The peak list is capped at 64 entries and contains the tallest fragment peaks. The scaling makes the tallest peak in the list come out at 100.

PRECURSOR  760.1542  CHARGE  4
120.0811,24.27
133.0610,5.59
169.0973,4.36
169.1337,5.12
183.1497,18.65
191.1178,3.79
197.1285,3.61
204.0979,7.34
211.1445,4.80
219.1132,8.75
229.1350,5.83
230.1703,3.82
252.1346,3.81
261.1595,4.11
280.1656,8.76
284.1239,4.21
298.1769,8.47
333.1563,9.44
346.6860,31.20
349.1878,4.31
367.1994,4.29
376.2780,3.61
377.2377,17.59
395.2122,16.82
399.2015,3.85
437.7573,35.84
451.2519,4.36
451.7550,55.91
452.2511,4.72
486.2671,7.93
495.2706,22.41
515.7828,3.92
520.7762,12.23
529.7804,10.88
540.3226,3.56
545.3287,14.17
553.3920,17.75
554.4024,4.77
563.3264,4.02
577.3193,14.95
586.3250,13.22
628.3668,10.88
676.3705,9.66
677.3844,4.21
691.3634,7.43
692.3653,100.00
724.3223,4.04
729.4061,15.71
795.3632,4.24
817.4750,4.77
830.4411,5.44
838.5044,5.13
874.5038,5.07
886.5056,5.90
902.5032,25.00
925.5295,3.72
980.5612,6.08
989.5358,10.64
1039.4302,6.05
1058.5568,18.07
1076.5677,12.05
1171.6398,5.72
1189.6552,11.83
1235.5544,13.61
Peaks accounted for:
intact tag	230.17
b3	553.39
y6	724.32
y7	795.36
b7	980.56
y9	1039.43
y11	1235.55
Leading candidate: [TMT6plex]-LPIPDSQVLTIDPALPVEDAAEDYAR
Confidence in the match: 0.60
Runners-up: anything else - 0.40
Observed mass: 3036.588 Da

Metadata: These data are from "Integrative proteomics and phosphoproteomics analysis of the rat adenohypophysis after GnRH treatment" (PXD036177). The sample under study is from Rattus norvegicus. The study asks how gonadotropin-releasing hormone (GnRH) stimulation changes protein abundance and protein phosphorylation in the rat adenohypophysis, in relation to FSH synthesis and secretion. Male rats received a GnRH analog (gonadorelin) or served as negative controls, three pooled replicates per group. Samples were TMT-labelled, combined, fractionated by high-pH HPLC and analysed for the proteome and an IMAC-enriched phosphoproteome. Recorded for this sample: material: adenohypophysis; multiplexed conditions: negative control and GnRH (gonadorelin) treated. Digestion enzyme: trypsin. Spectra from Q Exactive HF, fragmentation method HCD.